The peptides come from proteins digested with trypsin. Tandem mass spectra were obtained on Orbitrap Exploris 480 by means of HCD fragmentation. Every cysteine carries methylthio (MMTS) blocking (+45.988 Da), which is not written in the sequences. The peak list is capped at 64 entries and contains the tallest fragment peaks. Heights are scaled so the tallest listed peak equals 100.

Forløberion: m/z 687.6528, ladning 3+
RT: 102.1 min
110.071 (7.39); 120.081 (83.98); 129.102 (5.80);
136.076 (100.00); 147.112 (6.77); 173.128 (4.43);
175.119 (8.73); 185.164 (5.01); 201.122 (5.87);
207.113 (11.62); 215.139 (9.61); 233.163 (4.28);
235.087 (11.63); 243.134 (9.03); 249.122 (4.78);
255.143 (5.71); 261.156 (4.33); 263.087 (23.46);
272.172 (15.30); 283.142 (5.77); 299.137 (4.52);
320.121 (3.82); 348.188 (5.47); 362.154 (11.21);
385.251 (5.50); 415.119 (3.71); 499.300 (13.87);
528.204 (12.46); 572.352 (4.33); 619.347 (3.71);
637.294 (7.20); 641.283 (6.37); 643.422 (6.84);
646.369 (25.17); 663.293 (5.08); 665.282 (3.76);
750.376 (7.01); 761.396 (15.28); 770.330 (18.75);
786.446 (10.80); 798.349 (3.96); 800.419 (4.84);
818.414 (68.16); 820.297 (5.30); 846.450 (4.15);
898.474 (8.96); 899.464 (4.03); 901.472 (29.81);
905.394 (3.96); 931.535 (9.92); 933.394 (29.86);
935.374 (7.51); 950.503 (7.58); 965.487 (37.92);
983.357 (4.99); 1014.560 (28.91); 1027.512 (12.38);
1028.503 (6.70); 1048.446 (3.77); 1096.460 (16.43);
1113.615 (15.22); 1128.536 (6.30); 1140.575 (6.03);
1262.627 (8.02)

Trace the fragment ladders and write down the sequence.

Given a precursor m/z of 687.6528 and a charge of 3+, the neutral mass equals 2059.937 Da.

y series, C-terminal residue first, counted from water plus a proton (19.018):
y1 175.119: +156.101 = R
y2 272.172: +97.053 = P
y3 385.251: +113.079 = L/I
y4 499.300: +114.049 = N
y5 646.369: +147.069 = F
y6 761.396: +115.027 = D
y7 818.414: +57.018 = G
y8 965.487: +147.073 = F
y9 1128.536: +163.049 = Y
Taking the last y ion from MH+ leaves 932.41 = a gap, left open

With a proton (1.007) as the starting point, the b ladder from the N-terminus reads:
b2 263.087: +262.080 = a gap (could be C(+45.99) + L/I, or D + F, or D + M(+15.99), or M + M, in either order)
b4 528.204: +265.117 = a gap (could be H + Q, in either order)
b5 641.283: +113.079 = L/I
b6 770.330: +129.047 = E
b7 933.394: +163.064 = Y
b8 1096.460: +163.066 = Y

So far the sequence reads [262.080][265.117]LEYYFGDFNLPR, with masses in place of the unread parts. L stands for leucine or isoleucine, which have the same mass.

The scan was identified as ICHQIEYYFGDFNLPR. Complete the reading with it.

- IC(mmts): calculated 262.081, observed 262.080
- HQ: calculated 265.117, observed 265.117
Total: 2059.928 Da calculated, 2059.937 Da from the precursor.

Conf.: 99%
Peaks accounted for: imm. H = 110.071; imm. F = 120.081; imm. Y = 136.076; y1 = 175.119; IE-CO internal = 215.139; IE internal = 243.134; y2-NH3 = 255.143; b2 = 263.087; y2 = 272.172; y3 = 385.251; CHQ internal = 415.119; y4 = 499.300; b4 = 528.204; y10-H2O^2+ = 637.294; b5 = 641.283; y5 = 646.369; y6 = 761.396; b6 = 770.330; y7-H2O = 800.419; y7 = 818.414; a7 = 905.394; b7 = 933.394; y8 = 965.487; b8 = 1096.460; y9 = 1128.536